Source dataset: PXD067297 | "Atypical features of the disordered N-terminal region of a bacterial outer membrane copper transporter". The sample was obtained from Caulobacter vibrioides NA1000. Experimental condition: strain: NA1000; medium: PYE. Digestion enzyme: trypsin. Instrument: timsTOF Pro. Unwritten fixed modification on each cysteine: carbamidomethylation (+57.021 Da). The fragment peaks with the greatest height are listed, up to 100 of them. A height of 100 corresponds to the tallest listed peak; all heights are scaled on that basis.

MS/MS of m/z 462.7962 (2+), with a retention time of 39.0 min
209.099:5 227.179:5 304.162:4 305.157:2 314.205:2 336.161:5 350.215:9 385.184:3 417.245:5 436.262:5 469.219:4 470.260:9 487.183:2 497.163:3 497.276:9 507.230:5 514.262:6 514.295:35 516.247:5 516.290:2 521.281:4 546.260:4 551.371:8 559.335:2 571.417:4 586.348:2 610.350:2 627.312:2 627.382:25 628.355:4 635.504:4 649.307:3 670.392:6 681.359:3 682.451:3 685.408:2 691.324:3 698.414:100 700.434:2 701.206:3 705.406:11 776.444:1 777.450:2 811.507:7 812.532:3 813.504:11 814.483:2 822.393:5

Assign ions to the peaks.
b2 227.18
y2 304.16
y3 417.25
y4-17 497.28
y4 514.30
y5-17 610.35
y5 627.38
y6 698.41
y7 811.51

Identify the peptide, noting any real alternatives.
IIALPLRE (high)

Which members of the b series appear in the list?
b2.

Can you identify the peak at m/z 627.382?
m/z 627.382 is due to y5, that is, the last 5 residues (LPLRE), charge 1+.

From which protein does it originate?
Nitrogen assimilation regulatory protein ntrX (ntrX, A0A0H3C963), residues 402 to 409.